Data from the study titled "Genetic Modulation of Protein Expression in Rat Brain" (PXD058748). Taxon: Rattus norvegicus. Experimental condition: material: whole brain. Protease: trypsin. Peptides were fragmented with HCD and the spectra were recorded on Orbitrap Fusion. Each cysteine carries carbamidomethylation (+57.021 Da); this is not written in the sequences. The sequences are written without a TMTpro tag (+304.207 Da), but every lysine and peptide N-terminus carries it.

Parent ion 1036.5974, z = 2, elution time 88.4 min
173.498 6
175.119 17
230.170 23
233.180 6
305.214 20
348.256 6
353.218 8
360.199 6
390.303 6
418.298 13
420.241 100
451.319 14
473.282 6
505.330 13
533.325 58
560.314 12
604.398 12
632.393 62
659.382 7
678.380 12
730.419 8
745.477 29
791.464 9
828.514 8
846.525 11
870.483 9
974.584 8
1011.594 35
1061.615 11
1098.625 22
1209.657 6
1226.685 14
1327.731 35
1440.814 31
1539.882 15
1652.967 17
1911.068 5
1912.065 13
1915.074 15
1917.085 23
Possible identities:
1) DIVLTQSPALAVSLGQR (90%)
Elemental formula: C85[13C]7H159N23[15N]2O28
Explained intensity: 78%
Bonds covered: 13 of 16
Precursor neutral mass: 2071.180 Da
Order not shown by the fragments: P8-L10, G15-Q16
Ion assignments: b1+ 420.241 | b3+ 632.393 | b2+ 533.325 | y10+ 1011.594 | y13+ 1327.731 | y14+ 1440.814 | b4+ 745.477 | y11+ 1098.625 | tag ion 305.214 | y1+ 175.119 | y16+ 1652.967 | y15+ 1539.882 | y12+ 1226.685 | a2+ 505.330 | y5+ 560.314 | a3+ 604.398 | b5+ 846.525 | b7+ 1061.615 | b6+ 974.584 | b5-H2O+ 828.514 | y7+ 730.419 | int(PALA) 353.218 | y6+ 659.382 | y3+ 360.199 | y12-NH3+ 1209.657 | y4+ 473.282